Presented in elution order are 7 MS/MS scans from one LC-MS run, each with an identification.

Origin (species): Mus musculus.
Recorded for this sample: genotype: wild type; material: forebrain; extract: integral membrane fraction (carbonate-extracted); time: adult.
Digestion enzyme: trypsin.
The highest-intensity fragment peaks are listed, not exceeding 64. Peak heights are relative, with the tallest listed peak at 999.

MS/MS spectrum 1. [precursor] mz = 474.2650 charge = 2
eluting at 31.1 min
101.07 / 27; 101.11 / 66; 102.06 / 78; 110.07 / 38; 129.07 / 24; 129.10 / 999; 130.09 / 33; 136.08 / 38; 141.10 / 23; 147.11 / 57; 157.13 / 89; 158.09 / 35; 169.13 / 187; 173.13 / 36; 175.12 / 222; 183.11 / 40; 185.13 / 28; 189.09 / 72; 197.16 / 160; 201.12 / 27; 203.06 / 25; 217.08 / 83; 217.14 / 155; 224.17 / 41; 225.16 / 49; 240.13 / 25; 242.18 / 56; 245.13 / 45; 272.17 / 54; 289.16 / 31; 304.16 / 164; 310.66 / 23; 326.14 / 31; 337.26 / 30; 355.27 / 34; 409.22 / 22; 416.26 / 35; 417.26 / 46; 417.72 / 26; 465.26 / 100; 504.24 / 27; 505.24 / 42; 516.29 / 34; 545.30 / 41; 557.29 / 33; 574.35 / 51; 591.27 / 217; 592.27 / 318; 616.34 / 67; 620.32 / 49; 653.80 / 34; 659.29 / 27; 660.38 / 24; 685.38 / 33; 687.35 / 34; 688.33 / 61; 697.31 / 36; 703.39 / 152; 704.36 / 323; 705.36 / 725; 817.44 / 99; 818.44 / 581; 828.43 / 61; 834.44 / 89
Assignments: 101.11 [K immonium]; 102.06 [E immonium]; 129.10 [y1-H2O]; 130.09 [y1-NH3]; 147.11 [y1]; 217.14 [a2]; 245.13 [b2]; 417.72 [y7^2+]; 465.26 [prec-H2O^2+]; 574.35 [y5]; 685.38 [y6-H2O]; 703.39 [y6]; 834.44 [y7]
Best hit: LMEAEKVK
Confidence: probable, 90%
Modified residues: none
Intensity explained: 29%
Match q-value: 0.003
Order taken from the database: A4-V7
Likely also present: KLLSAEER [z=2] - 175.12 [y1]; 242.18 [b2]; 304.16 [y2]; 355.27 [b3]; 504.24 [y4]; 591.27 [y5]; 704.36 [y6]; 817.44 [y7]

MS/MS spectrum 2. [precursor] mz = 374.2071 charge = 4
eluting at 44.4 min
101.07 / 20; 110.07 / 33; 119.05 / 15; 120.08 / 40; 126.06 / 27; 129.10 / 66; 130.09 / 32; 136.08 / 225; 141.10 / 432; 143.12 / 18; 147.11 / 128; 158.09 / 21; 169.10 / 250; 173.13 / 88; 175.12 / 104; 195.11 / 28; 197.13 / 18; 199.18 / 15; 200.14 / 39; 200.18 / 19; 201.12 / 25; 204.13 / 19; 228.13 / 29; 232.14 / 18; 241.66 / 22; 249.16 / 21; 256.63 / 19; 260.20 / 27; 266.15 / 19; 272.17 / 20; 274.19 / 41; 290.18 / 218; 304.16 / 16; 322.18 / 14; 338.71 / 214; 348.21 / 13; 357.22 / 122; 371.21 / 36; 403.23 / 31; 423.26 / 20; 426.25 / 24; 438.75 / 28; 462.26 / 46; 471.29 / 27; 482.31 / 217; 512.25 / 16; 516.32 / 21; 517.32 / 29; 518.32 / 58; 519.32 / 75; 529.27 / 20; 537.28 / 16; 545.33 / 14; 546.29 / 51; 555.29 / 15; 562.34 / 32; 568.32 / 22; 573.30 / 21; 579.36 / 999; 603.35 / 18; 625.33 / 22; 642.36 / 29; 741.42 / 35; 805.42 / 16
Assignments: 101.07 [Q immonium]; 136.08 [Y immonium]; 158.09 [y1-NH3]; 175.12 [y1]; 256.63 [b4-NH3^2+]; 274.19 [y2]; 371.21 [b6^2+]; 462.26 [y4]; 512.25 [b4-NH3]; 529.27 [b4]; 573.30 [y5-NH3]; 625.33 [b5-NH3]; 642.36 [b5]; 741.42 [b6]
Best hit: KREDLVYQSTVR
Confidence: confident, 99%
Modified residues: none
Intensity explained: 15%
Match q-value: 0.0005
Order taken from the database: K1-D4, Y7-Q8, S9-T10

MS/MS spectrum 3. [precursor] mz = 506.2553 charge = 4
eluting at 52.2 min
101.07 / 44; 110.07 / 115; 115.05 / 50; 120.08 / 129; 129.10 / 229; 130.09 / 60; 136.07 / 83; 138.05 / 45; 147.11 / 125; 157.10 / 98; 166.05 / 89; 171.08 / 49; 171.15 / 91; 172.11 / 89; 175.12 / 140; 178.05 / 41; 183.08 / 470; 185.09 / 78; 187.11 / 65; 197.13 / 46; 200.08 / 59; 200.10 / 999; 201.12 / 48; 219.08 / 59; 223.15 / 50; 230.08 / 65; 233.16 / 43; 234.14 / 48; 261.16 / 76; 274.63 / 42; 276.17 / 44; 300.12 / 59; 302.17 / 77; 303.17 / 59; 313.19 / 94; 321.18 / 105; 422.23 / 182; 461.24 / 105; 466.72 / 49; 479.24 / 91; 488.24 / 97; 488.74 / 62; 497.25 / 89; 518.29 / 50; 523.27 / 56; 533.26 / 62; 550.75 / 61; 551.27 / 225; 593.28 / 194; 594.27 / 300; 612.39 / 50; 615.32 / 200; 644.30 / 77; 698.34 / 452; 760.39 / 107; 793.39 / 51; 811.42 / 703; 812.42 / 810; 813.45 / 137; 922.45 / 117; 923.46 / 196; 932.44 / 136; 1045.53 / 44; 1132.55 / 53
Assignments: 101.07 [Q immonium]; 110.07 [H immonium]; 175.12 [y1]; 223.15 [a2]; 466.72 [y8^2+]; 479.24 [b4]; 523.27 [y9^2+]; 593.28 [b5]; 615.32 [y11^2+]; 760.39 [y6]; 793.39 [b7]; 932.44 [y8]; 1045.53 [y9]; 1132.55 [y10]
Best hit: HINNNLSPSLGDAQEEKR
Confidence: probable, 90%
Modified residues: none
Intensity explained: 15%
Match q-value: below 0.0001
Order taken from the database: H1-N4, L6-S7, G11-D12, A13-K17

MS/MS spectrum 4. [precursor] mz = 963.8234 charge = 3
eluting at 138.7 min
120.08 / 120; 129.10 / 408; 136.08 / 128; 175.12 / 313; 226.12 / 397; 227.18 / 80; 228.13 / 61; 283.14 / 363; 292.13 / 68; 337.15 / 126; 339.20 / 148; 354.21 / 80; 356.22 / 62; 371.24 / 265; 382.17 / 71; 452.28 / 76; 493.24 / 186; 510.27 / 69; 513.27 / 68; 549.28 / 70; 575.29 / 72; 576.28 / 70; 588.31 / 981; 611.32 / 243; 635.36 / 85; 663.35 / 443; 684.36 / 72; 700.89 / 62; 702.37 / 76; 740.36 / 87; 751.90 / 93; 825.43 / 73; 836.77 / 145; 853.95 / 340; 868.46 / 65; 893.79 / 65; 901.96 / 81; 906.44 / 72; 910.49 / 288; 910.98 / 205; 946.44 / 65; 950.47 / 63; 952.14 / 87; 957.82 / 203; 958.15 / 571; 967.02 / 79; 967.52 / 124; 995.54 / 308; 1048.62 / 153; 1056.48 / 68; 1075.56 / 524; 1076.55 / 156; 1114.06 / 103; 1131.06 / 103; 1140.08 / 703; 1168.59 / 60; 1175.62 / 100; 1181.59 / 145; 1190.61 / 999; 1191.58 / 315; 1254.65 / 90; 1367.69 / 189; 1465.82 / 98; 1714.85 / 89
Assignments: 120.08 [F immonium]; 136.08 [Y immonium]; 175.12 [y1]; 227.18 [int(LL)]; 354.21 [y3-NH3]; 371.24 [y3]; 382.17 [b4]; 493.24 [b5-NH3]; 510.27 [b5]; 513.27 [int(DLRQ)]; 588.31 [y9^2+]; 611.32 [b6]; 663.35 [y5]; 702.37 [y11^2+]; 740.36 [b7]; 751.90 [y12^2+]; 825.43 [y13^2+]; 853.95 [y14^2+]; 893.79 [y23^3+]; 906.44 [y7]; 910.49 [y15^2+]; 957.82 [prec-H2O^3+]; 958.15 [prec-NH3^3+]; 967.02 [y16^2+]; 967.52 [y16^2+ 13C]; 995.54 [y17^2+]; 1075.56 [y18^2+]; 1114.06 [b20^2+]; 1131.06 [y19-H2O^2+]; 1140.08 [y19^2+]; 1175.62 [y9]; 1181.59 [y20-H2O^2+]; 1190.61 [y20^2+]; 1254.65 [y21^2+]; 1714.85 [b16]
Best hit: (pyro)-QVGNKTEC(cam)GLLGFVLDLRQDYEPVR
Confidence: confident, 99%
Modified residues: cyclisation to pyroglutamate on the N-terminus and carbamidomethylation on C8
Intensity explained: 68%
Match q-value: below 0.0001
Order taken from the database: Q1-V2, G3-N4, L15-D16, L17-R18, Q19-D20, Y21-E22, P23-V24

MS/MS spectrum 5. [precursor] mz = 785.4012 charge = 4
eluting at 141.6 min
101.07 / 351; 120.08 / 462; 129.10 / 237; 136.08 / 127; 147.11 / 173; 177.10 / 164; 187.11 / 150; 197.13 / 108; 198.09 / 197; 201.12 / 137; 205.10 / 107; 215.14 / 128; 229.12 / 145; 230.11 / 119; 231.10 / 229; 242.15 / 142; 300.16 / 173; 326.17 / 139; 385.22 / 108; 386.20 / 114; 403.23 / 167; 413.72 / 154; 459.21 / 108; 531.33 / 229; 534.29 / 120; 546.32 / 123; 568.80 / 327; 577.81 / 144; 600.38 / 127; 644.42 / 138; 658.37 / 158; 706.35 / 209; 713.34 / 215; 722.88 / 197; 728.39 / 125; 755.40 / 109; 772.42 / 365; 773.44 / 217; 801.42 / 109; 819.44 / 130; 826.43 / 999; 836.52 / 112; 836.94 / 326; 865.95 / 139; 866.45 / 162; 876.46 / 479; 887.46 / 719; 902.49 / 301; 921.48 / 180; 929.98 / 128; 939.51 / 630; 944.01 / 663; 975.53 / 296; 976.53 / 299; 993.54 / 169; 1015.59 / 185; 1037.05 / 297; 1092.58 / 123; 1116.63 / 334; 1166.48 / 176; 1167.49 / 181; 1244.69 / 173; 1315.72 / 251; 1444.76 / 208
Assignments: 101.07 [Q immonium]; 120.08 [F immonium]; 129.10 [y1-H2O]; 136.08 [Y immonium]; 147.11 [y1]; 177.10 [a2]; 205.10 [b2]; 600.38 [y5]; 801.42 [y13^2+]; 865.95 [y14^2+]; 866.45 [y14^2+ 13C]; 929.98 [y15^2+]
Best hit: GFFTQISTLADVQENVM(ox)EYLHVLSRPK
Confidence: probable, 90%
Modified residues: oxidation on M17
Intensity explained: 16%
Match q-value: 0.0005
Order taken from the database: G1-F2, F3-V12, N15-V22, L23-P26
Likely also present: APAKTEDLIQSVLTEVEAQTIEELKQQK [z=4] - 403.23 [y3]; 531.33 [y4]; 713.34 [b7]; 826.43 [b8]; 902.49 [y7]; 939.51 [b9]; 1116.63 [y9]; 1244.69 [y10]; 1315.72 [y11]; 1444.76 [y12]

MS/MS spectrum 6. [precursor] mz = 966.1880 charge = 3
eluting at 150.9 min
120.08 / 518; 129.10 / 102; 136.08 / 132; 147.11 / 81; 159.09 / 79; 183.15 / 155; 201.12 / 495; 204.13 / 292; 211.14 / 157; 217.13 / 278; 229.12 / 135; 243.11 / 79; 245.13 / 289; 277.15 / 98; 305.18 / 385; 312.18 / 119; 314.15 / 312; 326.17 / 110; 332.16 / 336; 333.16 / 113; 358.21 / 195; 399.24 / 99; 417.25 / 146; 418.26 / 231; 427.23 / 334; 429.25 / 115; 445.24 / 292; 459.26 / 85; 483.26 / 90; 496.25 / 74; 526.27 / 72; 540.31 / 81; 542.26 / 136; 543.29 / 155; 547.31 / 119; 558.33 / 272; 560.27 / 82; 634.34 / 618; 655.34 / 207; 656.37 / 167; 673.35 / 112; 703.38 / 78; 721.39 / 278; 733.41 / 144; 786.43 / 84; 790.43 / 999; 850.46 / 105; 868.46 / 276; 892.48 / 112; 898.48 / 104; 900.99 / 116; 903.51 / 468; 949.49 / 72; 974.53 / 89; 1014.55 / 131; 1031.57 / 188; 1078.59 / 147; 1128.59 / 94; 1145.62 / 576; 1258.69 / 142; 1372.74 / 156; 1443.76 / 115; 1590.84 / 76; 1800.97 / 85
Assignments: 120.08 [F immonium]; 129.10 [y1-H2O]; 136.08 [Y immonium]; 147.11 [y1]; 183.15 [int(IP-CO)]; 201.12 [a2]; 204.13 [y2]; 211.14 [int(IP)]; 217.13 [int(PF-CO)]; 229.12 [b2]; 243.11 [int(NQ)]; 245.13 [int(PF)]; 277.15 [int(IY)]; 305.18 [y3]; 314.15 [int(PFS-H2O)]; 326.17 [b3]; 332.16 [int(PFS)]; 333.16 [int(FAN)]; 358.21 [int(IPF)]; 418.26 [y4]; 429.25 [int(PLFA)]; 445.24 [int(IPFS)]; 542.26 [b5-H2O]; 543.29 [int(PLFAN)]; 547.31 [y5]; 558.33 [int(PFSII)]; 560.27 [b5]; 634.34 [y6]; 655.34 [b6-H2O]; 656.37 [int(PLFANL)]; 673.35 [b6]; 721.39 [int(PFSIIY)]; 733.41 [y7]; 786.43 [b7]; 790.43 [y8]; 892.48 [y17-NH3^2+]; 900.99 [y17^2+]; 903.51 [y9]; 949.49 [b8]; 974.53 [y18^2+]; 1014.55 [y10-NH3]; 1031.57 [y10]; 1128.59 [y11-NH3]; 1145.62 [y11]; 1258.69 [y12]; 1372.74 [y13]; 1443.76 [y14]; 1590.84 [y15]; 1800.97 [y17]
Best hit: DIPFSIIYFPLFANLNQLGVSELTGK
Confidence: confident, 99%
Modified residues: none
Intensity explained: 85%
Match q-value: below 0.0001
Order taken from the database: D1-I2, F4-S5, P10-L11

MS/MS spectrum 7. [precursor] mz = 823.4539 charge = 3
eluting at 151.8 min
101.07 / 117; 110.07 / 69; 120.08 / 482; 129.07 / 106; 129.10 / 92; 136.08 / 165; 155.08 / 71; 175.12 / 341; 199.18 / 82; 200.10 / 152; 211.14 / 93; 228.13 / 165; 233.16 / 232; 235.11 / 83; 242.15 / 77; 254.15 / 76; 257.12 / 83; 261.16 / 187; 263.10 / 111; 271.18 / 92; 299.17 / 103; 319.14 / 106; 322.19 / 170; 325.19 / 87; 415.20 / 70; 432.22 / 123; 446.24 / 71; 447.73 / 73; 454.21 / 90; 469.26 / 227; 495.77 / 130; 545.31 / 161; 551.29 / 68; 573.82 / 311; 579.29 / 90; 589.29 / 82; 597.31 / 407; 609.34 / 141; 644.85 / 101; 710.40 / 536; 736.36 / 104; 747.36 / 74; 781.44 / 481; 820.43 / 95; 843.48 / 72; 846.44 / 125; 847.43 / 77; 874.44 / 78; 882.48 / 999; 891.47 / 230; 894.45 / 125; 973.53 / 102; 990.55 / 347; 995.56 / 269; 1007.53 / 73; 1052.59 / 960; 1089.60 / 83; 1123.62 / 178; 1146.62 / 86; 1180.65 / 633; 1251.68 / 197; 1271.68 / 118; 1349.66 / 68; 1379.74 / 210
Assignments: 101.07 [Q immonium]; 120.08 [F immonium]; 129.07 [int(AG)]; 175.12 [y1]; 200.10 [int(AGA)]; 228.13 [int(LN)]; 233.16 [a2]; 242.15 [int(LQ)]; 257.12 [int(GAAG)]; 261.16 [b2]; 299.17 [int(AGAV)]; 319.14 [int(NGF)]; 322.19 [y2]; 415.20 [b4-NH3]; 432.22 [b4]; 469.26 [y3]; 551.29 [a5]; 579.29 [b5]; 597.31 [y4]; 710.40 [y5]; 781.44 [y6]; 820.43 [b8]; 874.44 [b9-NH3]; 882.48 [y7]; 891.47 [b9]; 973.53 [b10-NH3]; 990.55 [b10]; 995.56 [y8]; 1052.59 [y9]; 1089.60 [b11]; 1123.62 [y10]; 1146.62 [b12]; 1180.65 [y11]; 1251.68 [y12]; 1271.68 [b14-NH3]; 1379.74 [y14]
Best hit: FLNGFLAGAVVGAAGAGLTALQFFR
Confidence: confident, 99%
Modified residues: none
Intensity explained: 75%
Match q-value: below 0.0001
Order taken from the database: F1-L2, N3-G4, L6-G8